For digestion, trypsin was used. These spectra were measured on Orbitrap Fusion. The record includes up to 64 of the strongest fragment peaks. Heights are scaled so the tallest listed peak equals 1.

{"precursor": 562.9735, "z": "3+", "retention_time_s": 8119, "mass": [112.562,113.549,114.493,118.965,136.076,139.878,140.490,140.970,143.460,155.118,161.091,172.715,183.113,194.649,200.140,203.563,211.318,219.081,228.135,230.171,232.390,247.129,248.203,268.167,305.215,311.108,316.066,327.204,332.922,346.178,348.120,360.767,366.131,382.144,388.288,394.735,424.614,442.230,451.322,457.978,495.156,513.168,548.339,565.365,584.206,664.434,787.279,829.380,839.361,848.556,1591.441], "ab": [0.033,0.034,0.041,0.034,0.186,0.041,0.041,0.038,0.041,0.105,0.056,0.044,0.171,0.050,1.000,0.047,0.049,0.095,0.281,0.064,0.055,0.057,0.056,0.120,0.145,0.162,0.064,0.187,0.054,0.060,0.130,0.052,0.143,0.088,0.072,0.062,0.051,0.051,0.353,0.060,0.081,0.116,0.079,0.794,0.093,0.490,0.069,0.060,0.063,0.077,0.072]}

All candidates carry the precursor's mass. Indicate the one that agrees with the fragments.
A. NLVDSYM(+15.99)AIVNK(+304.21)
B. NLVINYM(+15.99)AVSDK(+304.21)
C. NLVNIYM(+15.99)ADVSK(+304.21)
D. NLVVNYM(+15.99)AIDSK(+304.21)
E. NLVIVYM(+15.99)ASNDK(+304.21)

Option A. Matched b and y fragment ions: 8 for A, 3 for B, 3 for C, 3 for D and 3 for E.

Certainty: 0.99
Peaks accounted for:
ion	m/z
a2+	200.140
y2+	565.365
y3+	664.434
y1+	451.322
b2+	228.135
b3+	327.204
Imm-Y	136.076
internal-YM(+15.99)	311.108
intact tag	305.215
internal-DSY	366.131
internal-DSY-H2O	348.120
internal-DSYM(+15.99)	513.168
internal-M(+15.99)A	219.081
internal-YM(+15.99)A	382.144
y2-NH3+	548.339
y5+	848.556
b7+	839.361
b4+	442.230